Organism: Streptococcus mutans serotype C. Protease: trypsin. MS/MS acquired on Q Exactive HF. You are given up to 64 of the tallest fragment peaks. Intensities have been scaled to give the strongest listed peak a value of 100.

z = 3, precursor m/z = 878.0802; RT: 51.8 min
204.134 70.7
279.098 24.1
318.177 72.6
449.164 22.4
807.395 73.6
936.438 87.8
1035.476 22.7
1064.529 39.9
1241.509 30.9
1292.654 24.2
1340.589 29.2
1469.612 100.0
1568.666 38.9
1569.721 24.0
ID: YDSTQGRFDGNVEVKEGGFEVNGK (fairly confident)
PTMs: none
Precursor error: -0.5 ppm
Explained intensity: 90%
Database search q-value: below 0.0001
Source protein: Glyceraldehyde-3-phosphate dehydrogenase (gapC, Q8DVV3)
Location: 47-70
Protein's organism: Streptococcus mutans
Order not fixed by the main ion series: Y1-D2, S3-N11, G17-V21, G23-K24
Fragment ions: y2 204.134; y3 318.177; y8 807.395; y9 936.438; y10 1064.529; y12 1292.654; b2 279.098; b11 1241.509; b12 1340.589; b13 1469.612; b4-18 449.164; b19-17^2 1035.476